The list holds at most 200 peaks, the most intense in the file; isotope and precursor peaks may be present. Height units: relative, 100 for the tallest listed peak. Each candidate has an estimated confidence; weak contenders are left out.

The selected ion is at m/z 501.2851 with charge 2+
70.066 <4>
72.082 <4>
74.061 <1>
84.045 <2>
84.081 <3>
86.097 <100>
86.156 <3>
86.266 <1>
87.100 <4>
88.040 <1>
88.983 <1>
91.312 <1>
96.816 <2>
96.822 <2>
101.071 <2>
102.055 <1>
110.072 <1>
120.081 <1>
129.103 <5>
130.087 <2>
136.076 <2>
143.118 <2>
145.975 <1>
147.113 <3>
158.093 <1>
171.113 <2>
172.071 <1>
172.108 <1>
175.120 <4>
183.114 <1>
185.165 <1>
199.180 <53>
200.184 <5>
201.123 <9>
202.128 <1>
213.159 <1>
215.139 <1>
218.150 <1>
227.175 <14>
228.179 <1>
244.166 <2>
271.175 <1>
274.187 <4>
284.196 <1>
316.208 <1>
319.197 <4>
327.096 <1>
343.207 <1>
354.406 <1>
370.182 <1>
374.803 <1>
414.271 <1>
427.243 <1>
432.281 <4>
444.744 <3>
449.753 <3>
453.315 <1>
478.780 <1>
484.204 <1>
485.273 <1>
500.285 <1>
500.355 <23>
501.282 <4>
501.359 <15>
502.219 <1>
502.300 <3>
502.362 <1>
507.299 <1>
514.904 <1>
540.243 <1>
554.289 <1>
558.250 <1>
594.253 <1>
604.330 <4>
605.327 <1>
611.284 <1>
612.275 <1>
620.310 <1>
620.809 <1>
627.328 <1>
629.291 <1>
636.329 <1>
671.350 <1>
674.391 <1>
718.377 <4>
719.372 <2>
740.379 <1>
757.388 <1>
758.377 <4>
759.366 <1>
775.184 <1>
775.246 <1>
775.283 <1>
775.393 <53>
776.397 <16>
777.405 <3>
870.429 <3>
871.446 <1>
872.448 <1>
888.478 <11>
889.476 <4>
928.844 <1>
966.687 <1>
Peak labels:
| m/z | ion |
|---|---|
| 74.06 | immonium T |
| 84.08 | immonium K-NH3 |
| 86.10 | immonium L/I |
| 87.10 | immonium L/I isotope |
| 88.04 | immonium D |
| 129.10 | y1-H2O |
| 130.09 | y1-NH3 |
| 143.12 | int. LG-CO |
| 147.11 | y1 |
| 171.11 | int. LG |
| 172.07 | int. GN |
| 199.18 | a2 |
| 200.18 | a2 isotope |
| 201.12 | y2-NH3 |
| 202.13 | y2-NH3 isotope |
| 215.14 | int. LT |
| 218.15 | y2 |
| 227.18 | b2 |
| 228.18 | b2 isotope |
| 284.20 | b3 |
| 319.20 | y3 |
| 414.27 | y4-H2O |
| 432.28 | y4 |
| 444.74 | y9 2+ |
| 501.28 | prec 2+ |
| 604.33 | y6 |
| 718.38 | y7 |
| 757.39 | y8-H2O |
| 775.39 | y8 |
| 776.40 | y8 isotope |
| 777.41 | y8 2nd isotope |
| 871.45 | y9-NH3 |
| 872.45 | y9-NH3 isotope |
| 888.48 | y9 |
| 889.48 | y9 isotope |
Likeliest peptide: ILGNGDLTAK (0.99)
PTMs: none
Chemical formula: C43H76N12O15
Mass error: +0.3 ppm
Bond coverage: 8 of 9
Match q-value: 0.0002
Observed mass: 1000.556 Da
Stretches of unproven order: G5-D6

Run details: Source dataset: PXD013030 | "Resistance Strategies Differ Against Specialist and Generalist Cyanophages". Experimental condition: organism: Synechococcus; treatment: uninfected. Protease for the digest: trypsin. The measurements used Q Exactive as the mass spectrometer and HCD for fragmentation.